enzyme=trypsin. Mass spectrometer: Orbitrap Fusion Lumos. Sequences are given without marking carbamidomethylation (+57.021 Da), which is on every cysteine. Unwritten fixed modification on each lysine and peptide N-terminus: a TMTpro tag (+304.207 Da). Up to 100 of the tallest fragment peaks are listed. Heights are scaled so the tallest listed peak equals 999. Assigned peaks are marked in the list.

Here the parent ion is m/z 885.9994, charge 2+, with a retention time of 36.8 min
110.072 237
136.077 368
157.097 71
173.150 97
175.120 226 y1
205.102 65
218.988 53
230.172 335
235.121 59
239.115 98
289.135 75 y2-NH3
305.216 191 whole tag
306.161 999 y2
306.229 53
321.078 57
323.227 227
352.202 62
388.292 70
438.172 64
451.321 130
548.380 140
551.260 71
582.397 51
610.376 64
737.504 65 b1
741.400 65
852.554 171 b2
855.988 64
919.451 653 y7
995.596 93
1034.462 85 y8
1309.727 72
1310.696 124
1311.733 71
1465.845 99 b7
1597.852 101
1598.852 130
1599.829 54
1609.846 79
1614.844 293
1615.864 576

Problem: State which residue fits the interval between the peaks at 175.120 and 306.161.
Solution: Gap 131.041: methionine (M), residue mass 131.040.

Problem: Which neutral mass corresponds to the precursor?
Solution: Subtract 1.00728 from the m/z and multiply the result by 2: 1769.984 Da.

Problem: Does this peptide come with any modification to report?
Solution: No, none to report.

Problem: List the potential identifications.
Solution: KDWLQADMR
Match probability: 0.90

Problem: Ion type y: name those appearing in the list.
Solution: y1, y2, y7 and y8.

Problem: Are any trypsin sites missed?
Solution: The count is 1, after K1.